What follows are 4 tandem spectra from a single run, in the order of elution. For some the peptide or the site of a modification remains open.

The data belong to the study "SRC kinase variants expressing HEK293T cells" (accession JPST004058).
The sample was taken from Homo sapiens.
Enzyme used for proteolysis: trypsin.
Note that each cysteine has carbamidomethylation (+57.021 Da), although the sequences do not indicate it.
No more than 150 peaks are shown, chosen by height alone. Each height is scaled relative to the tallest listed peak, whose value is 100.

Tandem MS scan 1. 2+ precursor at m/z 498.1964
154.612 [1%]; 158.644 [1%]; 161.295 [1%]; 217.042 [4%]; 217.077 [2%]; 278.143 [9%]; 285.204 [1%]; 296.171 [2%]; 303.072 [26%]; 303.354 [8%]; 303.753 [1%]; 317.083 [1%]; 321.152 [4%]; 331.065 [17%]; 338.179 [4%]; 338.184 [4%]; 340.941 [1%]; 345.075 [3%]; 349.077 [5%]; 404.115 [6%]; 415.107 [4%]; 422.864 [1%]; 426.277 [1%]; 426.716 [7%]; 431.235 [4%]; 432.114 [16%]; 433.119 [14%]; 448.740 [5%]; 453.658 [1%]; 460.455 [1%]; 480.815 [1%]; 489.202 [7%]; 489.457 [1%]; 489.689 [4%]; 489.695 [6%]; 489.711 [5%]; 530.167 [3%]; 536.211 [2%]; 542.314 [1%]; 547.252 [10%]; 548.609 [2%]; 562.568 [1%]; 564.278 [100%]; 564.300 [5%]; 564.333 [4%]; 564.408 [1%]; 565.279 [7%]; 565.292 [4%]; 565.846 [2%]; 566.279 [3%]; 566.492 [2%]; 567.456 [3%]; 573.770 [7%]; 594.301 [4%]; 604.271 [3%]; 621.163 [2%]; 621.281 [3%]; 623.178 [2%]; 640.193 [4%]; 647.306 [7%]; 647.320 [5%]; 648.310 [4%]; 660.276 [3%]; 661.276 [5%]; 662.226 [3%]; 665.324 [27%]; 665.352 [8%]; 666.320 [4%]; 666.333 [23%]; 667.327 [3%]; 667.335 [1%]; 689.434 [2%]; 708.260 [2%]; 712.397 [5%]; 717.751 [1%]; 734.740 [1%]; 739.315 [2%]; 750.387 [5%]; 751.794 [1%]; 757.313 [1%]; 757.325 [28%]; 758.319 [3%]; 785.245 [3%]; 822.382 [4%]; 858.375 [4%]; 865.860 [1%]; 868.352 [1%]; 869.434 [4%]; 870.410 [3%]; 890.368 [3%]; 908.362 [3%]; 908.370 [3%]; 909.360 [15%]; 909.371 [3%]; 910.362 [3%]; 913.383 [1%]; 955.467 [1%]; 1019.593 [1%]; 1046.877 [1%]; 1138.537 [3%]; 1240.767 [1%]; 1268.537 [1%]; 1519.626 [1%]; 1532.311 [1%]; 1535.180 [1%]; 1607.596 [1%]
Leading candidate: SY[+79.9663]TPEYR - high
Calculated monoisotopic mass: 994.3797 Da; Precursor error: -1.5 ppm; Explained intensity: 47%; Observed mass: 994.378 Da
Interpreted peaks: y2 = 338.184; y4 = 564.278; y5 = 665.324; y6 = 908.362; b2 = 331.065; b3 = 432.114; y2-NH3 = 321.152; y4-NH3 = 547.252; y5-H2O = 647.320; b5-H2O = 640.193; a2 = 303.072; a3 = 404.115; p-H2O++ = 489.202; p-NH3++ = 489.689; y5 isotope = 666.333; y5 2nd isotope = 667.335; y6 isotope = 909.371

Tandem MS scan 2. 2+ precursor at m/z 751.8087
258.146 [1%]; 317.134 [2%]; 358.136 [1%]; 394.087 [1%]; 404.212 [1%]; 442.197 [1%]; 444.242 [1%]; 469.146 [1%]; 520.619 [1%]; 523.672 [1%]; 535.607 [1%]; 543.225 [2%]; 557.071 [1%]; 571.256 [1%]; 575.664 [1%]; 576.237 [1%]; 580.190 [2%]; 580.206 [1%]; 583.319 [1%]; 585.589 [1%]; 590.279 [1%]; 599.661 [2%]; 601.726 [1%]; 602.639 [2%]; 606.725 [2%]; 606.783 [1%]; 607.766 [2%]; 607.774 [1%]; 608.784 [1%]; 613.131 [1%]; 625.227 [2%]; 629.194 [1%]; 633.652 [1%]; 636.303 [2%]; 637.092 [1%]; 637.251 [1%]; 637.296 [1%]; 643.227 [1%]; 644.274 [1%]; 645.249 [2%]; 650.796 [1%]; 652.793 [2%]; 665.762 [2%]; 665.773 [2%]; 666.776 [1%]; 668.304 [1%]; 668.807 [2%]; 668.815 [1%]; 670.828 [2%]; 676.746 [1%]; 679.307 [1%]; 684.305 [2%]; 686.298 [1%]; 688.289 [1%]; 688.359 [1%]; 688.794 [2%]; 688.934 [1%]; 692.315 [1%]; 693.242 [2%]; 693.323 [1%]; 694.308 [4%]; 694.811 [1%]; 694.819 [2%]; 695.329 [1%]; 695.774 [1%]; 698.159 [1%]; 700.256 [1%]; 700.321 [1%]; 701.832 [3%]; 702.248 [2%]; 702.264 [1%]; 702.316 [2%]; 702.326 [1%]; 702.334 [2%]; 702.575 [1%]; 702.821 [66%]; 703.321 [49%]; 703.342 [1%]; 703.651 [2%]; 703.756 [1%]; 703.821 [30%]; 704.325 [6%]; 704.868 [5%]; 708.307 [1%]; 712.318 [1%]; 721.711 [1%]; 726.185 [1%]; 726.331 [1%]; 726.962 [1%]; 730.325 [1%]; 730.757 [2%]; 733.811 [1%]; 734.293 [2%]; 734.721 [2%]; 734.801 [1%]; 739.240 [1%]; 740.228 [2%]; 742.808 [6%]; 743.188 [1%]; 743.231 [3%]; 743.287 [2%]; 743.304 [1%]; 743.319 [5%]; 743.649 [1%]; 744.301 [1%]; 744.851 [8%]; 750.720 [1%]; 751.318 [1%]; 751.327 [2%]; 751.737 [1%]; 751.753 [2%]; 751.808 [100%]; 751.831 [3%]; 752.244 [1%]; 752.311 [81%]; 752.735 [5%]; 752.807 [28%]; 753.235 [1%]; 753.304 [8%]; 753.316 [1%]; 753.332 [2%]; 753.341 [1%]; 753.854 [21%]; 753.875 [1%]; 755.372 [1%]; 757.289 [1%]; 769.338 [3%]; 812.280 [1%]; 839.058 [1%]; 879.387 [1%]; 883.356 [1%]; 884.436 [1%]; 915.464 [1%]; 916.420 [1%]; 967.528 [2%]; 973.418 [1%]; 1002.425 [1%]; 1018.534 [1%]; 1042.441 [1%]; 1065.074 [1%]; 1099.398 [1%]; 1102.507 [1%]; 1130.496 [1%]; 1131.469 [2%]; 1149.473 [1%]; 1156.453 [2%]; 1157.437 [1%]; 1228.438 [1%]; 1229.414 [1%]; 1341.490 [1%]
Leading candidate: S[+79.9663]RWNQDTMEQK - high
Calculated monoisotopic mass: 1501.6021 Da; Precursor error: +0.5 ppm; Explained intensity: 59%; Observed mass: 1501.603 Da
Interpreted peaks: y3 = 404.212; y5 = 636.303; y7 = 879.387; y10++ = 668.304; b8 = 1099.398; b9 = 1228.438; y2-NH3 = 258.146; y6-NH3 = 734.293; b6-H3PO4 = 769.338; p-H3PO4++ = 702.821; p-H2O++ = 742.808; p-NH3++ = 743.287; p++ = 751.808; int NQD = 358.136; y10++ isotope = 668.807; p-H3PO4++ isotope = 703.321; p++ isotope = 752.311; p++ 2nd isotope = 752.807; p++ 3rd isotope = 753.304

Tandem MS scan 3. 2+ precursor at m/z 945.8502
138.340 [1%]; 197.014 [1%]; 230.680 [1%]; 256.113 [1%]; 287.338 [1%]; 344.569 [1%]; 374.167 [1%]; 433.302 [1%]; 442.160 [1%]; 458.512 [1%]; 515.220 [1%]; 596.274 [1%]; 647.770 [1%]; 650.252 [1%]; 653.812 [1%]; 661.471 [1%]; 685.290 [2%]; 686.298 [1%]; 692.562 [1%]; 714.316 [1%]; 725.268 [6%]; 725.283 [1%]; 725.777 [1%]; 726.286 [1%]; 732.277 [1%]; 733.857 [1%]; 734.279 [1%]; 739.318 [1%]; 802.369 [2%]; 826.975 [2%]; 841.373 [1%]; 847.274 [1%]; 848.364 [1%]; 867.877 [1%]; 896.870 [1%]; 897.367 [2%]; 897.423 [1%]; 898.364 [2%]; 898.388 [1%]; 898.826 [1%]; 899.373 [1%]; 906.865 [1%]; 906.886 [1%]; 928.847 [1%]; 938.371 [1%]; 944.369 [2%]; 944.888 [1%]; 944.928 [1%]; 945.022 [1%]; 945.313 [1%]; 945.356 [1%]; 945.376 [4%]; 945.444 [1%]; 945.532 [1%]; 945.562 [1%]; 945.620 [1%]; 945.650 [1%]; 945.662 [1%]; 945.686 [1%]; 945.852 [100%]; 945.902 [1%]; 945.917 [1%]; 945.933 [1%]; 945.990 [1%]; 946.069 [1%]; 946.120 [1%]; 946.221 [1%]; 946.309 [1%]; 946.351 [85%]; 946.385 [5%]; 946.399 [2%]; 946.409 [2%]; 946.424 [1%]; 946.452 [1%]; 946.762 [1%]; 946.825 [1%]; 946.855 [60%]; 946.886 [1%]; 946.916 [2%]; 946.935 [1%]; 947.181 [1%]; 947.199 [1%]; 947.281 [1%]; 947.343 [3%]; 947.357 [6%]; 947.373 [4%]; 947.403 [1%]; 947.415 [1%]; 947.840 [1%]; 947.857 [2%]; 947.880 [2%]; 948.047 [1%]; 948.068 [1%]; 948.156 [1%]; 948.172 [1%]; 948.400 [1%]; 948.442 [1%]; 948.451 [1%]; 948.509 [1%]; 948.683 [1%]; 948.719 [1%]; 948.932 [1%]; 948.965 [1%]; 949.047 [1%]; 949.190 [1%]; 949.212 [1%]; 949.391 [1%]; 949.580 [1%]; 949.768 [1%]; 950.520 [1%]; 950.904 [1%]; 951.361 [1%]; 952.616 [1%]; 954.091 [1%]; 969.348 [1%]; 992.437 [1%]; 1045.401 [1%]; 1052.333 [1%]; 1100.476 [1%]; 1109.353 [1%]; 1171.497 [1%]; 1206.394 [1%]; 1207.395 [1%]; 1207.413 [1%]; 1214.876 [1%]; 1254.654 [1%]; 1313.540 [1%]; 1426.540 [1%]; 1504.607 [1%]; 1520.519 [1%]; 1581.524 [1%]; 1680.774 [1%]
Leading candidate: YYDSRPGGYGY[+79.9663]GY[+79.9663]GR - low; else YYDSRPGGY[+79.9663]GYGY[+79.9663]GR - very low; else YYDSRPGGY[+79.9663]GY[+79.9663]GYGR - very low
Observed mass: 1889.686 Da
Interpreted peaks for the leading candidate: y8 = 1052.333; y9 = 1109.353; y10 = 1206.394; y12++ = 725.268; b3 = 442.160; b5 = 685.290; p-H3PO4++ = 896.870; b5 isotope = 686.298; p-H3PO4++ isotope = 897.367; y10 isotope = 1207.395

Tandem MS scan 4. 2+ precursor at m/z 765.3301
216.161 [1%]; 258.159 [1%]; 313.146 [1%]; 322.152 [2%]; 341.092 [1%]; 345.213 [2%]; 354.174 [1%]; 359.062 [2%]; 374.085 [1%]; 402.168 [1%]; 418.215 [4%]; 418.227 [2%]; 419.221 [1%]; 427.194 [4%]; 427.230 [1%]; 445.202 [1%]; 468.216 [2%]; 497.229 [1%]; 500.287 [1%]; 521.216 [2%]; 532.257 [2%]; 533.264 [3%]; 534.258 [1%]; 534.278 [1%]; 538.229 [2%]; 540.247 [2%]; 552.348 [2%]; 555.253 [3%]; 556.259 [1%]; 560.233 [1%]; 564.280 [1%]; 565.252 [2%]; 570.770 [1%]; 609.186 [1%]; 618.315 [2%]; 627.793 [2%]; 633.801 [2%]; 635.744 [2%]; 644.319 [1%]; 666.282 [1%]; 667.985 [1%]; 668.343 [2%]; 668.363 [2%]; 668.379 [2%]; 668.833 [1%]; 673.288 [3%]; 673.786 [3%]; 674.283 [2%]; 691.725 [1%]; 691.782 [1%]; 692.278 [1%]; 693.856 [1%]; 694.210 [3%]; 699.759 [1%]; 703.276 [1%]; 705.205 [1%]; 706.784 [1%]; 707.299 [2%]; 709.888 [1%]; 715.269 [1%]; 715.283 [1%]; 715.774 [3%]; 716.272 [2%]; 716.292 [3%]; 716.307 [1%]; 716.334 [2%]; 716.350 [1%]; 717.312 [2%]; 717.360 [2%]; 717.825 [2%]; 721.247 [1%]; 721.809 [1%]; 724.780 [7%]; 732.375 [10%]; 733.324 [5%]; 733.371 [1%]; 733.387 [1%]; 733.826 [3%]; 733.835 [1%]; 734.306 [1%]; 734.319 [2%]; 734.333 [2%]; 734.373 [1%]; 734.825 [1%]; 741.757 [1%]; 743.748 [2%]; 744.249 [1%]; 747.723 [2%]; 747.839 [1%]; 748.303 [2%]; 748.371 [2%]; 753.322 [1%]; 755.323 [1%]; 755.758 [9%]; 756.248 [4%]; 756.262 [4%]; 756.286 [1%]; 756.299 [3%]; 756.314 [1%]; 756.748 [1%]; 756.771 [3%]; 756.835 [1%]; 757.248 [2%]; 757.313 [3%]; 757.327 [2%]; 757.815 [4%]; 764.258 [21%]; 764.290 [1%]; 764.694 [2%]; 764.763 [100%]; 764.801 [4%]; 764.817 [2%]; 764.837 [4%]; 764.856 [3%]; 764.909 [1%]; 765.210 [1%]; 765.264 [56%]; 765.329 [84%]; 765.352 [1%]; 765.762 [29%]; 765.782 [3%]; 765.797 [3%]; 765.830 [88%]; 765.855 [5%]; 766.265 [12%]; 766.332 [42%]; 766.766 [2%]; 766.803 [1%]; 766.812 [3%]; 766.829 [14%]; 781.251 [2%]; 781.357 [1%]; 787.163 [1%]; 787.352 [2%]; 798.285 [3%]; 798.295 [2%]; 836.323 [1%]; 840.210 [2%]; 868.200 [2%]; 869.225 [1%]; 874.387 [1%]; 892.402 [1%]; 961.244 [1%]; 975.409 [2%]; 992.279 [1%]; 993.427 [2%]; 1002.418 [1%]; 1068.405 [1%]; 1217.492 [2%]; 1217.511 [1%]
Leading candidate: SPQNQY[+79.9663]PAELM[+15.9949]R - very high
Calculated monoisotopic mass: 1528.6381 Da; Precursor error: +4.9 ppm; Explained intensity: 20%; Observed mass: 1528.646 Da
Interpreted peaks: y2 = 322.152; y4 = 564.280; y6 = 732.375; y7 = 975.409; y9 = 1217.511; y10++ = 673.288; y11++ = 721.809; b3 = 313.146; b4 = 427.194; b5 = 555.253; b6 = 798.285; y2-CH4SO = 258.159; y3-NH3 = 418.215; y4-CH4SO = 500.287; b5-NH3 = 538.229; b6-NH3 = 781.251; p-H3PO4++ = 716.334; p-CH4SO++ = 733.324; p-H2O++ = 756.314; p++ = 765.329; y3-NH3 isotope = 419.221; b5 isotope = 556.259; y10++ isotope = 673.786; y10++ 2nd isotope = 674.283; p-CH4SO++ isotope = 733.826